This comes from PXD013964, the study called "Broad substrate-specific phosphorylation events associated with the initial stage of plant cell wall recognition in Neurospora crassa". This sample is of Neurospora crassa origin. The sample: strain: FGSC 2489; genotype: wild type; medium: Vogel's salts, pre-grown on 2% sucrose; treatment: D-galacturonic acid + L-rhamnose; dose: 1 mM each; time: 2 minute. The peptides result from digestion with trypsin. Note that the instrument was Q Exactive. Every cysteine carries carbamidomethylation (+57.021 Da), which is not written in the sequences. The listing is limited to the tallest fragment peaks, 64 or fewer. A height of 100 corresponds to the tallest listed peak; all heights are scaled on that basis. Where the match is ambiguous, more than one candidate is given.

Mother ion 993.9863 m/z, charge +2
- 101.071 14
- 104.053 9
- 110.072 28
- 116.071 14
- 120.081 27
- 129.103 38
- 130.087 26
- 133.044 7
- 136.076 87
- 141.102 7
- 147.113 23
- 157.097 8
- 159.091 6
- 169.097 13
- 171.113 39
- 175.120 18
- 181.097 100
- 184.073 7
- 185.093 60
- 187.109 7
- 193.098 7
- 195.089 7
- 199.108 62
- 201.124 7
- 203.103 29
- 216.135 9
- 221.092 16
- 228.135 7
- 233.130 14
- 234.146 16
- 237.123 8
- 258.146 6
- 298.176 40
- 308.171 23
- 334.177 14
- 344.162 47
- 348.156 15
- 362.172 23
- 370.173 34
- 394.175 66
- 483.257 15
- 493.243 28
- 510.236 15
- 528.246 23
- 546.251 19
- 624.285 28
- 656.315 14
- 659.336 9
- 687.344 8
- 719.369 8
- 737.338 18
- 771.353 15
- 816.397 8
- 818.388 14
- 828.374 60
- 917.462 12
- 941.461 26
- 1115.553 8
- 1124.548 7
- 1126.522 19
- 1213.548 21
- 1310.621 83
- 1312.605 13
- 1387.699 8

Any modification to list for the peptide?
Modifications to report: none.

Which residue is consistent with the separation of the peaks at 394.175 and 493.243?
The gap comes to 99.068. The residue that fits is valine (V), residue mass 99.068.

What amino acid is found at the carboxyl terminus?
K, that is, lysine.

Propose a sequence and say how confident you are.
TTIPTYPSGQIGFMVCSK (confidence 99%)

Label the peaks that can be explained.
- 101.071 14 imm(Q)
- 104.053 9 imm(M)
- 110.072 28 none
- 116.071 14 none
- 120.081 27 imm(F)
- 129.103 38 y1-H2O
- 130.087 26 y1-NH3
- 133.044 7 imm(C(cam))
- 136.076 87 imm(Y)
- 141.102 7 none
- 147.113 23 y1
- 157.097 8 none
- 159.091 6 none
- 169.097 13 none
- 171.113 39 internal-IG
- 175.120 18 none
- 181.097 100 internal-PT-H2O
- 184.073 7 none
- 185.093 60 b2-H2O
- 187.109 7 none
- 193.098 7 none
- 195.089 7 none
- 199.108 62 internal-PT
- 201.124 7 none
- 203.103 29 b2
- 216.135 9 y2-H2O
- 221.092 16 none
- 228.135 7 none
- 233.130 14 none
- 234.146 16 y2
- 237.123 8 none
- 258.146 6 none
- 298.176 40 b3-H2O
- 308.171 23 none
- 334.177 14 none
- 344.162 47 internal-PTY-H2O
- 348.156 15 internal-YPS
- 362.172 23 internal-PTY
- 370.173 34 internal-PSGQ
- 394.175 66 y3
- 483.257 15 internal-PSGQI
- 493.243 28 y4
- 510.236 15 none
- 528.246 23 none
- 546.251 19 none
- 624.285 28 y5
- 656.315 14 none
- 659.336 9 b6-H2O
- 687.344 8 none
- 719.369 8 none
- 737.338 18 y13²⁺
- 771.353 15 y6
- 816.397 8 none
- 818.388 14 none
- 828.374 60 y7
- 917.462 12 none
- 941.461 26 y8
- 1115.553 8 none
- 1124.548 7 none
- 1126.522 19 none
- 1213.548 21 none
- 1310.621 83 y12
- 1312.605 13 none
- 1387.699 8 none

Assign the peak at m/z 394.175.
Ion: y3. m/z: 394.175. Corresponds to the last 3 residues (CSK), charge 1+.